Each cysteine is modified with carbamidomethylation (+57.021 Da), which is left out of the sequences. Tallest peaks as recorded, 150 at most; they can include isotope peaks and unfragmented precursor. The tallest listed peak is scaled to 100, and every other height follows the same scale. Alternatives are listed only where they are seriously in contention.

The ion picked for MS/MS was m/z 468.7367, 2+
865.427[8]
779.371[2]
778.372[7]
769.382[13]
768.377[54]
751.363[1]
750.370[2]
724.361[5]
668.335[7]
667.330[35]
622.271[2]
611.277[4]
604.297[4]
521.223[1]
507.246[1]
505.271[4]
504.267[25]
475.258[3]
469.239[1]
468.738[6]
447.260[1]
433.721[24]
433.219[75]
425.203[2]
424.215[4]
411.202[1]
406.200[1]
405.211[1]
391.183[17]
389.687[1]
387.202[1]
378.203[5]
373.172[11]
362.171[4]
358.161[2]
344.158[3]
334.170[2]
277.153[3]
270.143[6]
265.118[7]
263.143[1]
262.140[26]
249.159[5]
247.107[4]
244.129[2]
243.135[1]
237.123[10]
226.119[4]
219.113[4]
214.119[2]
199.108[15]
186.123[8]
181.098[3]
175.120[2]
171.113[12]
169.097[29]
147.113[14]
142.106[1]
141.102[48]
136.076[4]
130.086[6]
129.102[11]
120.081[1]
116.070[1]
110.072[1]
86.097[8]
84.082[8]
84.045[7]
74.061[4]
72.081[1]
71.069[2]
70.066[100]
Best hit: APTYIEDK
ID confidence: almost certain
PTMs: none | Calculated mass: 935.4600 Da | Mass error: -1.2 ppm | Cleavages seen: 7 of 7 | Measured neutral mass: 935.459 Da
Fragment matches: 147.113: y1, 262.140: y2, 391.183: y3, 504.267: y4, 667.330: y5, 334.170: y5^2, 768.377: y6, 865.427: y7, 433.219: y7^2, 169.097: b2, 270.143: b3, 129.102: y1-H2O, 130.086: y1-NH3, 244.129: y2-H2O, 373.172: y3-H2O, 750.370: y6-H2O, 424.215: y7-H2O^2, 141.102: a2, 468.738: p^2, 171.113: int. PT-CO, 181.098: int. PT-H2O, 199.108: int. PT, 237.123: int. TY-CO, 243.135: int. IE, 247.107: int. TY-H2O, 249.159: int. YI-CO, 265.118: int. TY, 277.153: int. YI, 344.158: int. PTY-H2O, 358.161: int. IED, 362.171: int. PTY, 378.203: int. TYI, 406.200: int. YIE, 475.258: int. PTYI, 507.246: int. TYIE, 521.223: int. YIED, 604.297: int. PTYIE, 70.066: immonium P, 74.061: immonium T, 84.045: immonium E-H2O, 84.082: immonium K-NH3, 86.097: immonium L/I, 136.076: immonium Y, 71.069: immonium P 13C, 142.106: a2 13C, 263.143: y2 13C, 433.721: y7^2 13C, 469.239: p^2 13C, 505.271: y4 13C, 668.335: y5 13C, 769.382: y6 13C

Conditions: Taxon: Methylocystis hydrogenophila. Experimental condition: strain: SC2; material: cells. The peptides result from digestion with trypsin. The instrument was Q Exactive.